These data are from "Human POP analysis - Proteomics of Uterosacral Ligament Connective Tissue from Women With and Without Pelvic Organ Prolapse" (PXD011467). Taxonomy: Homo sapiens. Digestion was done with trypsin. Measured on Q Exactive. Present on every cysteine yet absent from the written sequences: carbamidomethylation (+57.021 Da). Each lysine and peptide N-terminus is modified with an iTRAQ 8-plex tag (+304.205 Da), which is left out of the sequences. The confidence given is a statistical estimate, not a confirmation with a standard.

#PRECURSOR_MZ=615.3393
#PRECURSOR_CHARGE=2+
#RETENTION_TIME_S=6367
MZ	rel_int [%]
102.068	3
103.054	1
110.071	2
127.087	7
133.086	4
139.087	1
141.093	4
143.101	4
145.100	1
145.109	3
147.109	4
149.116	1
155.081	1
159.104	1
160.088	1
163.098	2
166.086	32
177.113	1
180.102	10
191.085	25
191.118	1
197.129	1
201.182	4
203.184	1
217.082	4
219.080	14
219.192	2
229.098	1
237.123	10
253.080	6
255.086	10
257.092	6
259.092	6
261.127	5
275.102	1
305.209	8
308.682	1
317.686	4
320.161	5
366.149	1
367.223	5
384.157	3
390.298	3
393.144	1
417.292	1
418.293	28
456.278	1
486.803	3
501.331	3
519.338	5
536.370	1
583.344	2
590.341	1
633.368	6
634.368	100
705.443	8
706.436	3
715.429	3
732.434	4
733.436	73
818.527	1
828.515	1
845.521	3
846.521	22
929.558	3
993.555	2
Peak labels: y1 at 166.086 | y2 at 237.123 | y3 at 384.157 | b1 at 418.293 | b2 at 519.338 | b3 at 634.368 | b4 at 733.436 | b5 at 846.521 | b6 at 993.555 | y3-CH4SO at 320.161 | y3-H2O at 366.149 | b2-H2O at 501.331 | b4-H2O at 715.429 | b5-H2O at 828.515 | b6-CH4SO at 929.558 | a1 at 390.298 | a4 at 705.443 | a5 at 818.527 | int M[Oxidation]A-CO at 191.085 | int TD at 217.082 | int M[Oxidation]A at 219.080 | int IM[Oxidation] at 261.127 | tag ion at 305.209
Call: ITDVIM[Oxidation]AF
Certainty: confident, 99%
Could also be: none
Calculated mass: 1228.6680 Da; Precursor error: -3.2 ppm; Bonds covered: 7 of 7; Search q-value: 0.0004; Order taken from the database: none